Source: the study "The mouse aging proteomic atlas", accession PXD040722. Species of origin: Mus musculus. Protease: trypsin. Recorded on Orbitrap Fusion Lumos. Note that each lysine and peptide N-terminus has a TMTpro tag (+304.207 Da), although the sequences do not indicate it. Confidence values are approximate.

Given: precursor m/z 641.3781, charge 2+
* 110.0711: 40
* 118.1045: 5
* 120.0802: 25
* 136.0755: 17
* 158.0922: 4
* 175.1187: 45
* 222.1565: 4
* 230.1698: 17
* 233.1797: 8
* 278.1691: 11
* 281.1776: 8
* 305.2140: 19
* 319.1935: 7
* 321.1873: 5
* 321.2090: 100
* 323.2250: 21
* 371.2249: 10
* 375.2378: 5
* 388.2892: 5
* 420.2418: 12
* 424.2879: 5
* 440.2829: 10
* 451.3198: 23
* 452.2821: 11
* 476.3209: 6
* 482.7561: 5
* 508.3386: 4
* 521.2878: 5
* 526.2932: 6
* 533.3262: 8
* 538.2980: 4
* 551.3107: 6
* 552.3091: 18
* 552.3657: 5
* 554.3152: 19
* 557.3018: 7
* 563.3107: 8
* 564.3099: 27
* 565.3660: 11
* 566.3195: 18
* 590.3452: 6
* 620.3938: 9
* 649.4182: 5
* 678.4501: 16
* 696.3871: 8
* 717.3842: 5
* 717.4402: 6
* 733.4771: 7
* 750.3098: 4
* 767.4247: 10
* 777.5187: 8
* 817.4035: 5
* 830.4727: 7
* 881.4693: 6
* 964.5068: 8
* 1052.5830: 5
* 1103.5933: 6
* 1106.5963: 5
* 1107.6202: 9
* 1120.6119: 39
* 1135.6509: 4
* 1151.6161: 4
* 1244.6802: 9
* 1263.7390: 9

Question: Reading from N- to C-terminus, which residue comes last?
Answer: Arginine, i.e. R.

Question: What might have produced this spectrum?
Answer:
1) FLLVSAGDR (98%)

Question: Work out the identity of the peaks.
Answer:
ion	m/z
y1+	175.1187
y7+	717.3842
y8+	830.4727
b1+	452.2821
b2+	565.3660
b3+	678.4501
b4+	777.5187
y1-NH3+	158.0922
a1+	424.2879
immonium F	120.0802
cleaved tag	305.2140

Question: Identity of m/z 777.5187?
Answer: You are looking at b4+ at m/z 777.5187, which corresponds to the first 4 residues (FLLV), charge 1+.

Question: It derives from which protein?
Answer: Immunoglobulin kappa variable 6-32 (Igkv6-32, A0A140T8N9), residues 30 to 38; number of other genes with the same peptide: 1.